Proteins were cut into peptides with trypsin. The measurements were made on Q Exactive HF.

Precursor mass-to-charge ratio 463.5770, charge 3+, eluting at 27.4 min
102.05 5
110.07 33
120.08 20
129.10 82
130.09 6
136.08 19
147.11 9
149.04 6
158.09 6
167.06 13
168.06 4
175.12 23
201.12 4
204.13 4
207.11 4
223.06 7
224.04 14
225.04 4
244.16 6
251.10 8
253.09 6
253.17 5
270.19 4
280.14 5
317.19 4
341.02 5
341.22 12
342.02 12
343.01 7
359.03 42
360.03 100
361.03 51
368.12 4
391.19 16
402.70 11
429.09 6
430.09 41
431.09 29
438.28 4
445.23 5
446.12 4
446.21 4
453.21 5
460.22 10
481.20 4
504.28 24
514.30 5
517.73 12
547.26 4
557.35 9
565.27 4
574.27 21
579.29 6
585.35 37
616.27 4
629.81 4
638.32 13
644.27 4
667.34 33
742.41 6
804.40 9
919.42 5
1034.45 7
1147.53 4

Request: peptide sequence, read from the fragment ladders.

At charge 3+, a precursor m/z of 463.5770 gives a neutral mass of 1387.709 Da.

y-ion series, C-terminus onward, starting at 19.018 (water plus a proton):
y1 175.12: +156.10 = R
y3 391.19: +216.07 = maybe D + T, or E + S; order not shown
y4 504.28: +113.09 = L/I
y5 667.34: +163.06 = Y
y6 804.40: +137.06 = H
y7 919.42: +115.02 = D
y8 1034.45: +115.03 = D
y9 1147.53: +113.08 = L/I
Step from the final y ion to the whole peptide (MH+): 241.19 = maybe K + L/I; order not shown

What the steps support is (241.19 Da)LDDHYL(216.07 Da)R; they leave the rest open. L = Leu or Ile.

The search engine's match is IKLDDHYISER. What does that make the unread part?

IK accounts for the 241.19 gap (calc. 241.179).
SE accounts for the 216.07 gap (calc. 216.075).
The whole peptide comes to 1387.710 Da, against 1387.709 measured.

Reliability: very strong
Fragment ions: 175.12 is y1 | 391.19 is y3 | 504.28 is y4 | 667.34 is y5 | 804.40 is y6 | 402.70 is y6(2+) | 919.42 is y7 | 460.22 is y7(2+) | 1034.45 is y8 | 517.73 is y8(2+) | 1147.53 is y9 | 574.27 is y9(2+) | 638.32 is y10(2+) | 158.09 is y1-17 | 565.27 is y9-18(2+) | 629.81 is y10-17(2+) | 368.12 is internal-DDH | 481.20 is internal-LDDH | 102.05 is E immonium | 110.07 is H immonium | 136.08 is Y immonium